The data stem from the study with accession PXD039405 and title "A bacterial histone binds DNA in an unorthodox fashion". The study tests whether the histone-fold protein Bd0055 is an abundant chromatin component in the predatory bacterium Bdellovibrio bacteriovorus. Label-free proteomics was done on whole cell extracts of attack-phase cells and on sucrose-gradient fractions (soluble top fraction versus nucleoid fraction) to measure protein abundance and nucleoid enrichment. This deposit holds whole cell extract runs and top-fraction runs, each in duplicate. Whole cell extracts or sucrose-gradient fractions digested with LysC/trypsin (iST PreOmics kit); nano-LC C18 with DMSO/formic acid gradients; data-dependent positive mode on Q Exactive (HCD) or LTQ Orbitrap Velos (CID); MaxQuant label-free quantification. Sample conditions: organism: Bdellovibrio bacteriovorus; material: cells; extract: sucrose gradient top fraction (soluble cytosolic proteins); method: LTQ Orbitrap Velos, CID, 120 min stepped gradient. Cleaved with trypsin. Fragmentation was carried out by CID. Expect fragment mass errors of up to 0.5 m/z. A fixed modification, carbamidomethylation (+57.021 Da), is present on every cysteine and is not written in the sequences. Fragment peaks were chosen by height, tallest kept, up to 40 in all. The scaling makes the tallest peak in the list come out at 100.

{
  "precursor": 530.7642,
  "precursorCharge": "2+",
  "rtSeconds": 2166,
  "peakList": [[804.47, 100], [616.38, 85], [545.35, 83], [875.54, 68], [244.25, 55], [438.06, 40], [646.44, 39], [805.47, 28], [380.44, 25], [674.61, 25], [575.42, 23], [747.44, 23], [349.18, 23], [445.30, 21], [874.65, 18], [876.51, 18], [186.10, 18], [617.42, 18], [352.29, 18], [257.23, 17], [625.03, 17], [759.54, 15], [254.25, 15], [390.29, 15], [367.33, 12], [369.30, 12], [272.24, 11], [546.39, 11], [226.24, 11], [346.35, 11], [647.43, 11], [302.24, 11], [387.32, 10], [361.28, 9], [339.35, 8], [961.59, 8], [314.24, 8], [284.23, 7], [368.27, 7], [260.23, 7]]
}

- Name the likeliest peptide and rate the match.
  {"NAAGMAGAAGAAK": "high"}

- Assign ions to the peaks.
  346.35: y(4) | 545.35: y(7) | 616.38: y(8) | 747.44: y(9) | 804.47: y(10) | 875.54: y(11) | 438.06: y(11)²⁺ | 186.10: b(2) | 257.23: b(3) | 314.24: b(4) | 445.30: b(5) | 272.24: y(3)-NH3 | 546.39: y(7)+i | 617.42: y(8)+i | 805.47: y(10)+i | 876.51: y(11)+i

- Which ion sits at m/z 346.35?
  m/z 346.35 is due to y(4), that is, the last 4 residues (GAAK), charge 1+.

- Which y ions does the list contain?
  y4, y7, y8, y9, y10 and y11.